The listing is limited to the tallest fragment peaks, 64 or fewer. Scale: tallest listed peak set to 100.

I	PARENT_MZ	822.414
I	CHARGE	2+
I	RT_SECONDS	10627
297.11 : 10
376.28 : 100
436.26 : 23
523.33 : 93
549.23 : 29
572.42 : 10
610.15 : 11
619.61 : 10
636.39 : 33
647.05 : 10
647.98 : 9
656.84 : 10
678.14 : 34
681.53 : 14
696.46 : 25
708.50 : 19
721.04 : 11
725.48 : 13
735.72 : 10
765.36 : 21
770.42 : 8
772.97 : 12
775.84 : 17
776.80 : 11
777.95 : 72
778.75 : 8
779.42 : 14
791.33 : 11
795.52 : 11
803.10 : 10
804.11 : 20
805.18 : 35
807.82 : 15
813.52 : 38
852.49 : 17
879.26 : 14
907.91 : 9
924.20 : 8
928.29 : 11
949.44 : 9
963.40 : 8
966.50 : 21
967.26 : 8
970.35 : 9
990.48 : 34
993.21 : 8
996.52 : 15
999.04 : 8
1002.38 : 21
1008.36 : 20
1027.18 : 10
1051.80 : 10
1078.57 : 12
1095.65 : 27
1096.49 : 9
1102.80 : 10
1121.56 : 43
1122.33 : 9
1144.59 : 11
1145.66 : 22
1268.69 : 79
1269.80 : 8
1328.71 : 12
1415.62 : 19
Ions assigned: y1 376.28 | y2 523.33 | b10 1268.69 | b9 1121.56 | precursor-18^2+ 813.52 | b8-18 990.48 | b5 or y9^2+ 678.14 | y3 636.39 | b4 549.23 | y7 1095.65 | b3 436.26 | y6 966.50 | y4 765.36 | b8 1008.36 | y5 852.49 | b7 879.26 | y7-17 1078.57 | y7 13C 1096.49 | b10 13C 1269.80
Peptide call: [Acetyl]-MDFLENSELFK[TMT6plex], 99%
PTMs: acetylation on the N-terminus and a TMT 6/10/11-plex tag on K11 | Chemical formula: C72[13C]4H115N14[15N]O23S | Calculated mass: 1642.8116 Da | Backbone bonds with an ion: 8 of 10 | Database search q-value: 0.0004 | Protein match: Adhesin domain-containing protein (PAPYR_2021, A0ABQ8USE1) | Species: Paratrimastix pyriformis | Observed mass: 1642.813 Da

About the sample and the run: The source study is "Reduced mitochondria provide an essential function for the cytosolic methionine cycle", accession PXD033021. Species: Paratrimastix pyriformis. Sample conditions: material: cells; tmt channels: differential centrifugation subcellular fractions (LOPIT). Protein cleavage by trypsin. Spectra from Orbitrap Fusion, fragmentation method CID. Fragment tolerance: 0.5 m/z.